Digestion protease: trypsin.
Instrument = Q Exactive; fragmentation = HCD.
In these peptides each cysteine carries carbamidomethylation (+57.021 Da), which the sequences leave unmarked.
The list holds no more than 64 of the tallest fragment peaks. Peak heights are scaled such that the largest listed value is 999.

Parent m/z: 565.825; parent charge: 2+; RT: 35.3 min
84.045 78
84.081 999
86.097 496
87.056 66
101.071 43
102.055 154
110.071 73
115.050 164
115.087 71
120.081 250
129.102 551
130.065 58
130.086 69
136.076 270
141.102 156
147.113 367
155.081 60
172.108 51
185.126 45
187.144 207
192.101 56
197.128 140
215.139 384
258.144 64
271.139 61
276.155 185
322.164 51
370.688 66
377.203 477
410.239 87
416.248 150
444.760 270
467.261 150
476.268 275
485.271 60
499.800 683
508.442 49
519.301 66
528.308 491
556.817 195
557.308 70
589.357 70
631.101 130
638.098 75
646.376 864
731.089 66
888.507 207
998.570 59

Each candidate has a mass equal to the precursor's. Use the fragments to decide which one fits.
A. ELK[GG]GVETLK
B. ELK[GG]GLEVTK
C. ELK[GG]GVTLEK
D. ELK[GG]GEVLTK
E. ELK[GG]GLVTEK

ELK[GG]GLVTEK, labeled E. b and y ions with a match: 6 for A, 7 for B, 7 for C, 6 for D and 9 for E.

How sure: 0.99
What each peak is: 84.045 = imm(E-H2O) | 84.081 = imm(K-NH3) | 86.097 = imm(L/I) | 102.055 = a1 | 129.102 = y1-H2O | 130.086 = y1-NH3 | 147.113 = y1 | 215.139 = a2 | 258.144 = y2-H2O | 276.155 = y2 | 377.203 = y3 | 444.760 = y7^2 | 467.261 = b3-H2O | 476.268 = y4 | 485.271 = b3 | 556.817 = p-H2O^2 | 557.308 = p-NH3^2 | 589.357 = y5 | 646.376 = y6 | 888.507 = y7